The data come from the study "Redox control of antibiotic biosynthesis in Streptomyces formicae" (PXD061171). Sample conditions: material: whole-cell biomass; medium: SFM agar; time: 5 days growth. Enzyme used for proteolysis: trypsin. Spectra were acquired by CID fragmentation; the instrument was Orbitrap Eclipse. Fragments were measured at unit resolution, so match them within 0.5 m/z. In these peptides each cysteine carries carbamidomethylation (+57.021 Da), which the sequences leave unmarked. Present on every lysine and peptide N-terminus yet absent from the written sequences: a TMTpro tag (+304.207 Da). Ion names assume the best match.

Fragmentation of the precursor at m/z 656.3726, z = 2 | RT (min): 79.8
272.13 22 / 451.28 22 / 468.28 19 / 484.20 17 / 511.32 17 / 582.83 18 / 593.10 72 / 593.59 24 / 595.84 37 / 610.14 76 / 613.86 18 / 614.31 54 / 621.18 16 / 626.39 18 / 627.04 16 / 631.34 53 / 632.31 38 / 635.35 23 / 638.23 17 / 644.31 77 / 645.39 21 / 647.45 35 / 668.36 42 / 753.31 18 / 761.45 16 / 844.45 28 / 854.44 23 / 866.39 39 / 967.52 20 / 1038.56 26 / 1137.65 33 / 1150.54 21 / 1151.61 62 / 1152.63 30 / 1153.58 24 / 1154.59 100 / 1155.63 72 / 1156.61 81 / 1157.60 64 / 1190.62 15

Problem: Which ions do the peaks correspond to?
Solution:
644.31: y5
844.45: y7 +AE
468.28: b1 +Y
668.36: b3 +AE
854.44: b4 +W
967.52: b5 +L
1038.56: b6 +A
1137.65: b7 +V
626.39: y5-H2O
511.32: a2
647.45: prec-H2O^2
645.39: y5 13C

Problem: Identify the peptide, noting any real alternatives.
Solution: YAEWLAVR - 99%

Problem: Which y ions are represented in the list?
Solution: y5 and y7.

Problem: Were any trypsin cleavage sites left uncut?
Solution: No missed cleavages.

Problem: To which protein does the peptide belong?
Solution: Probable replication restart protein PriA (priA, A0A291Q3T6), residues 279 to 286.

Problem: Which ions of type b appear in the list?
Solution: b1, b3, b4, b5, b6 and b7.